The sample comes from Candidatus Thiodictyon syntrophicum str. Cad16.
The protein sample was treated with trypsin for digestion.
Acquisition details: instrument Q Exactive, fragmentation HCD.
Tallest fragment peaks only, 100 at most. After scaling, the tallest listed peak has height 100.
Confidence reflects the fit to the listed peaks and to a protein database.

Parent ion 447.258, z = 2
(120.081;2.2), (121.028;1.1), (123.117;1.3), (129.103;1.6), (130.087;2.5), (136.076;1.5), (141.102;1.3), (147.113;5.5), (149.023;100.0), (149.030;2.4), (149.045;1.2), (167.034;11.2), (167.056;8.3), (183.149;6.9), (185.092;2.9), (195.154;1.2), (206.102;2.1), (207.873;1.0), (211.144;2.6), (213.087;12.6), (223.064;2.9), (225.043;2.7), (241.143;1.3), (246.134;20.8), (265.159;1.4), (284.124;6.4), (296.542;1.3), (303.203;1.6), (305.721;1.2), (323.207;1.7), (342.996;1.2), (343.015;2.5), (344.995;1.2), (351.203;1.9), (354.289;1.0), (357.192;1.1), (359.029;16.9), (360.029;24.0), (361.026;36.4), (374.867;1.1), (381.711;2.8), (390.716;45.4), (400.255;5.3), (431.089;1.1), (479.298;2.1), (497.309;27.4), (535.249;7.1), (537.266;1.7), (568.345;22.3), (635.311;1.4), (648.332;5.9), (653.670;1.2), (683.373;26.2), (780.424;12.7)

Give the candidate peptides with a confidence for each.
LPDAPPGVK (confidence 99%)

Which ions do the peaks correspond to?
y8^2 390.716; y5 497.309; y7 683.373; y6 568.345; y8 780.424; internal PDAPPG 535.249; a2 183.149; internal PDA 284.124; b7 648.332; y1 147.113; y4 400.255; y8-H2O^2 381.711; b2 211.144; y1-NH3 130.087; internal PPGV 351.203; y1-H2O 129.103; y3 303.203